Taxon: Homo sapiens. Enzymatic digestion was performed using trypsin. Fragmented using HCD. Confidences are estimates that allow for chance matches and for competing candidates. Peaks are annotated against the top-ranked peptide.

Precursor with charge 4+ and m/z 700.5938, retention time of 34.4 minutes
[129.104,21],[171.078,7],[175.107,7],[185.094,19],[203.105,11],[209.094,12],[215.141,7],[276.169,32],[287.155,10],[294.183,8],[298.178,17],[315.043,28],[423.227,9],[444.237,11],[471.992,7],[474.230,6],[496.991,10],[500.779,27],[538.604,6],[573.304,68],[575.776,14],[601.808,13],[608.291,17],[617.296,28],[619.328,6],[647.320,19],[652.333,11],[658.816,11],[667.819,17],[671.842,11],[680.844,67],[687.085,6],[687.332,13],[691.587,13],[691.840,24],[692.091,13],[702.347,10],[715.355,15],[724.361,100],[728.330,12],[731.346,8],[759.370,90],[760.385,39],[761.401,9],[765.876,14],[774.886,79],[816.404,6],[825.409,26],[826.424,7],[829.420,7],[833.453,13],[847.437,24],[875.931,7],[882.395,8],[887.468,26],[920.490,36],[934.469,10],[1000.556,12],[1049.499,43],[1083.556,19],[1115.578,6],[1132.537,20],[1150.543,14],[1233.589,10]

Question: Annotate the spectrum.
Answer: 276.17 = y2 +TR; 573.30 = y5 +PAE; 287.16 = y5++; 702.35 = y6 +E; 759.37 = y7 +G; 887.47 = y8 +K; 444.24 = y8++; 1000.56 = y9 +L; 500.78 = y9++; 1115.58 = y10 +D; 601.81 = y11++ +S; 652.33 = y12++ +T; 680.84 = y13++ +G; 724.36 = y14++ +S; 774.89 = y15++ +T; 825.41 = y16++ +T; 875.93 = y17++ +T; 209.09 = b2 +[-17.0265]-QP; 423.23 = b4 +IT; 647.32 = b6 +SH; 847.44 = b8 +LS; 934.47 = b9 +S; 1049.50 = b10 +D; 1150.54 = b11 +T; 575.78 = b11++; 671.84 = y13-H2O++; 715.36 = y14-H2O++; 765.88 = y15-H2O++; 816.40 = y16-H2O++; 829.42 = b8-H2O; 1132.54 = b11-H2O; 1233.59 = b12-H2O; 617.30 = b12-H2O++; 667.82 = b13-H2O++; 294.18 = a3; 619.33 = a6; 175.11 = internal TT-CO; 185.09 = internal TT-H2O; 203.11 = internal TT; 215.14 = internal IT

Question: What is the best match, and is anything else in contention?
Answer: {"[-17.0265]-QPITSHLSSDTTTSGTSDLKGEPAETR": 0.99}